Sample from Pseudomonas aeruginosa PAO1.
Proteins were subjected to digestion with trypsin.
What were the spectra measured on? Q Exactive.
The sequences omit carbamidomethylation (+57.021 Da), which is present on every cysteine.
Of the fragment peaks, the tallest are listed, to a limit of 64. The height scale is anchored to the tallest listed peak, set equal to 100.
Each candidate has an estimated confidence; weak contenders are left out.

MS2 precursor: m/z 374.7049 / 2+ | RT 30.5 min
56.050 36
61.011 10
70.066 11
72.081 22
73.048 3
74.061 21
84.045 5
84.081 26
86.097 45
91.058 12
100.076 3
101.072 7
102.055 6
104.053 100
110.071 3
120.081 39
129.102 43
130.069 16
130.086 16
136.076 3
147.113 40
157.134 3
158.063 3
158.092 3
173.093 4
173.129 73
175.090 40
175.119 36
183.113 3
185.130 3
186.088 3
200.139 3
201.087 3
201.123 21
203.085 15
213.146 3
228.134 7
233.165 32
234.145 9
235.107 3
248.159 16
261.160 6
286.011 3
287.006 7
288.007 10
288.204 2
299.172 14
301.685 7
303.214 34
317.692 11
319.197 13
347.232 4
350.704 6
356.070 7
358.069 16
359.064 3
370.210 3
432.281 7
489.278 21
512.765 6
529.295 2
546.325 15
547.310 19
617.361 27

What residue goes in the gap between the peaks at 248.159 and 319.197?
The gap amounts to 71.038; the matching residue is alanine (A) at residue mass 71.037.

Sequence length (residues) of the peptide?
It has 7 residues.

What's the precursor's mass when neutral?
747.395 Da, where the mass equals 2 times (m/z − 1.00728).

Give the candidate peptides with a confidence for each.
MANLATK - 99%

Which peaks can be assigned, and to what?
{"y1": 147.113, "y2": 248.159, "y3": 319.197, "y4": 432.281, "y5": 546.325, "y6": 617.361, "b2": 203.085, "y1-H2O": 129.102, "y1-NH3": 130.086, "y5-NH3": 529.295, "a2": 175.090, "internal-ANL": 299.172, "internal-ANLA": 370.210, "imm T": 74.061, "imm K-NH3": 84.081, "imm L/I": 86.097, "imm M": 104.053}

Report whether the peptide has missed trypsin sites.
Zero missed sites.

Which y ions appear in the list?
y1, y2, y3, y4, y5 and y6.

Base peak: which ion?
Identity of m/z 104.053: imm M - the immonium ion of methionine.

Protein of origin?
7-cyano-7-deazaguanine synthase (queC, Q9I4Z2), residues 144 to 150.